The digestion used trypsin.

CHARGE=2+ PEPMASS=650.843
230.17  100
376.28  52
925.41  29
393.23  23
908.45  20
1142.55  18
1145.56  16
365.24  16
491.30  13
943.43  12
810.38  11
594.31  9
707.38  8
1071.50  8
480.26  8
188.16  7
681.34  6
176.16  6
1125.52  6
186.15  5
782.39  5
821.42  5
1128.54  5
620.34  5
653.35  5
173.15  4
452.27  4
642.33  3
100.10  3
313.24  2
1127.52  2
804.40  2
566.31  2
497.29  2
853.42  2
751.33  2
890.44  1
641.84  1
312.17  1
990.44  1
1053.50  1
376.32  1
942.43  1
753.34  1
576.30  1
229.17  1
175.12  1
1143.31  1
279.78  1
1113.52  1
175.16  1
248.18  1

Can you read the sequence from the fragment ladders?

The precursor sits at m/z 650.843 with charge 2+, so the neutral mass is 1299.671 Da.

From the C-terminus, the y series, with water plus one proton (19.018) as its origin:
y1 376.28: +357.26 = K(+229.16)
y2 491.30: +115.02 = D
y3 620.34: +129.04 = E
y4 707.38: +87.04 = S
y5 821.42: +114.04 = N
y6 908.45: +87.03 = S
Mass difference, last y ion to MH+: 392.23 = Y with the terminal +229.16

b ions, from the N-terminus, starting at a proton (1.007):
b1 393.23: +392.22 = Y with the terminal +229.16
b2 480.26: +87.03 = S
b3 594.31: +114.05 = N
b4 681.34: +87.03 = S
b5 810.38: +129.04 = E
b6 925.41: +115.03 = D
From the last b ion to the whole peptide (MH+ - H2O): 357.26 = K(+229.16)

The peptide assignment is (tmt)-YSNSEDK(tmt), for which the calculated mass is 1299.671 Da.

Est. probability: 0.99
Marked peaks:
230.17	tag ion
365.24	a1
376.28	y1
393.23	b1
452.27	a2
480.26	b2
491.30	y2
566.31	a3
576.30	b3-H2O
594.31	b3
620.34	y3
641.84	precursor-H2O(2+)
642.33	precursor-NH3(2+)
653.35	a4
681.34	b4
707.38	y4
782.39	a5
804.40	y5-NH3
810.38	b5
821.42	y5
890.44	y6-H2O
908.45	y6
925.41	b6